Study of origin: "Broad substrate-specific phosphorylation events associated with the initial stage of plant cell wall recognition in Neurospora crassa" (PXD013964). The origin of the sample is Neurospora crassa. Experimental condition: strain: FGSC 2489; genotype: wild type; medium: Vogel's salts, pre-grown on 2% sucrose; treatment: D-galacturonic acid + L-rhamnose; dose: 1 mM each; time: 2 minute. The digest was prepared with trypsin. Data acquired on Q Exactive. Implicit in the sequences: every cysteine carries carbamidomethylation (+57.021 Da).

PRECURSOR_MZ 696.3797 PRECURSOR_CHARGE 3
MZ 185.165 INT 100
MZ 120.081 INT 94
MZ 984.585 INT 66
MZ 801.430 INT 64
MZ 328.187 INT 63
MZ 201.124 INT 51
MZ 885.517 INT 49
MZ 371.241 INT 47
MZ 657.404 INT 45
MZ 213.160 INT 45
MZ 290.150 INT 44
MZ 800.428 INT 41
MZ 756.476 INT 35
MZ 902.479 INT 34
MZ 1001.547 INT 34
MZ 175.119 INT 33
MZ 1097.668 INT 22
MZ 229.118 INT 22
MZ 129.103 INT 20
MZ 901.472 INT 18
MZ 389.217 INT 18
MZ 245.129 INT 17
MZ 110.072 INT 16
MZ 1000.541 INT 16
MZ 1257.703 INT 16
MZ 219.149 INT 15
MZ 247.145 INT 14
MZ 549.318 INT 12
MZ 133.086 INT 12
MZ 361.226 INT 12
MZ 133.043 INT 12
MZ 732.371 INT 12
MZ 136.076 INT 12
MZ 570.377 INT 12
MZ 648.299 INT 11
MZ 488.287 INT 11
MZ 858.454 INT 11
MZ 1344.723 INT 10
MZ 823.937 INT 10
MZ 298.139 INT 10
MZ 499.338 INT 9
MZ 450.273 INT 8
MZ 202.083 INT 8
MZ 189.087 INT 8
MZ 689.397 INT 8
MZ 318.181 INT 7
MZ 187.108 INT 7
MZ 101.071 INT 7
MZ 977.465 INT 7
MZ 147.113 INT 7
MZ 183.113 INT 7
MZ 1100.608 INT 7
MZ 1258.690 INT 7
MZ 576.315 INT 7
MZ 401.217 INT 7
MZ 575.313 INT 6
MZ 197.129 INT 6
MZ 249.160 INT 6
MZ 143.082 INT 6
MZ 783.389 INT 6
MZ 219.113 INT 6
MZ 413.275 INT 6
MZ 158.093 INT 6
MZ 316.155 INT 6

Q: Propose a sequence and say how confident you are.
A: VLDISTNSCIVEVSAKPVR (confidence 99%)

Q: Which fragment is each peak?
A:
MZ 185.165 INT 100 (a2)
MZ 120.081 INT 94 (?)
MZ 984.585 INT 66 (y9)
MZ 801.430 INT 64 (?)
MZ 328.187 INT 63 (b3)
MZ 201.124 INT 51 (internal-IS)
MZ 885.517 INT 49 (y8)
MZ 371.241 INT 47 (y3)
MZ 657.404 INT 45 (y6)
MZ 213.160 INT 45 (b2)
MZ 290.150 INT 44 (?)
MZ 800.428 INT 41 (?)
MZ 756.476 INT 35 (y7)
MZ 902.479 INT 34 (?)
MZ 1001.547 INT 34 (?)
MZ 175.119 INT 33 (y1)
MZ 1097.668 INT 22 (y10)
MZ 229.118 INT 22 (internal-LD)
MZ 129.103 INT 20 (?)
MZ 901.472 INT 18 (?)
MZ 389.217 INT 18 (?)
MZ 245.129 INT 17 (?)
MZ 110.072 INT 16 (?)
MZ 1000.541 INT 16 (?)
MZ 1257.703 INT 16 (y11)
MZ 219.149 INT 15 (?)
MZ 247.145 INT 14 (?)
MZ 549.318 INT 12 (?)
MZ 133.086 INT 12 (?)
MZ 361.226 INT 12 (?)
MZ 133.043 INT 12 (Imm-C(cam))
MZ 732.371 INT 12 (?)
MZ 136.076 INT 12 (?)
MZ 570.377 INT 12 (y5)
MZ 648.299 INT 11 (?)
MZ 488.287 INT 11 (?)
MZ 858.454 INT 11 (?)
MZ 1344.723 INT 10 (y12)
MZ 823.937 INT 10 (y15²⁺)
MZ 298.139 INT 10 (?)
MZ 499.338 INT 9 (y4)
MZ 450.273 INT 8 (?)
MZ 202.083 INT 8 (internal-NS)
MZ 189.087 INT 8 (internal-ST)
MZ 689.397 INT 8 (?)
MZ 318.181 INT 7 (?)
MZ 187.108 INT 7 (internal-VS)
MZ 101.071 INT 7 (?)
MZ 977.465 INT 7 (?)
MZ 147.113 INT 7 (?)
MZ 183.113 INT 7 (internal-IS-H2O)
MZ 1100.608 INT 7 (?)
MZ 1258.690 INT 7 (?)
MZ 576.315 INT 7 (?)
MZ 401.217 INT 7 (?)
MZ 575.313 INT 6 (?)
MZ 197.129 INT 6 (internal-PV)
MZ 249.160 INT 6 (?)
MZ 143.082 INT 6 (?)
MZ 783.389 INT 6 (?)
MZ 219.113 INT 6 (?)
MZ 413.275 INT 6 (?)
MZ 158.093 INT 6 (y1-NH3)
MZ 316.155 INT 6 (?)

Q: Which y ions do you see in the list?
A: y1, y3, y4, y5, y6, y7, y8, y9, y10, y11, y12 and y15.

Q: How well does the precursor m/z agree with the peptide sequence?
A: Referenced to the computed m/z of 696.3770, the error is +3.8 ppm.

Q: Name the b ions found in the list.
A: b2 and b3.